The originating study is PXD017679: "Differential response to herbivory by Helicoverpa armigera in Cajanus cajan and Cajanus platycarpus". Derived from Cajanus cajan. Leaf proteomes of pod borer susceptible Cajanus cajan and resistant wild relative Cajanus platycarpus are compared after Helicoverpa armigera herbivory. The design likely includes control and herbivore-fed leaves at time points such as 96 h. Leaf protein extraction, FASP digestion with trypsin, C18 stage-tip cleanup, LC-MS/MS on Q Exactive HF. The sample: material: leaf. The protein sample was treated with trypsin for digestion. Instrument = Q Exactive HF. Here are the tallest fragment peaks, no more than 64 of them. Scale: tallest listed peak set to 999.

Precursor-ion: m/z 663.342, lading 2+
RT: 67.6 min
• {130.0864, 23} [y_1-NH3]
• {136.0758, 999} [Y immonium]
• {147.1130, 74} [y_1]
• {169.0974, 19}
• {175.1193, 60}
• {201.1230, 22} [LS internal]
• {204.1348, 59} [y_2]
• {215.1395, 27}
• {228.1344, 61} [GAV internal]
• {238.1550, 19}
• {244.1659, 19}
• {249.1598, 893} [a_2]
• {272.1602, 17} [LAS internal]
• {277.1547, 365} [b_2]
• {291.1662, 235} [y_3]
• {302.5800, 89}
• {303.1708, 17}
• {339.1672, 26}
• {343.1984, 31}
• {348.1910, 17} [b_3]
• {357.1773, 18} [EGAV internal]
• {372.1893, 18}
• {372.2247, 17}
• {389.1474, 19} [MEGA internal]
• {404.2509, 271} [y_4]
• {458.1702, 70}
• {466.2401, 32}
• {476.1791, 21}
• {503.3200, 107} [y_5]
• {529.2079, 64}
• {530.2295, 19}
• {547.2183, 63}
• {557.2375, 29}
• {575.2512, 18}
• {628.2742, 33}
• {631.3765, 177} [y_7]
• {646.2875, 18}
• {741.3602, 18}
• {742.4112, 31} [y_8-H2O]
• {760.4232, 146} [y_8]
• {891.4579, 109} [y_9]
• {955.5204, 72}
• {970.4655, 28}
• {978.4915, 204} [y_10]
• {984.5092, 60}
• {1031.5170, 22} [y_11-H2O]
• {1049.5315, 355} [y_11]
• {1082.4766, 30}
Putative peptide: YLASMEGAVLSGK (99%)
Bond coverage: 10 of 12
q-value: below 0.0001
Protein's organism: Cajanus cajan
Measured neutral mass: 1324.669 Da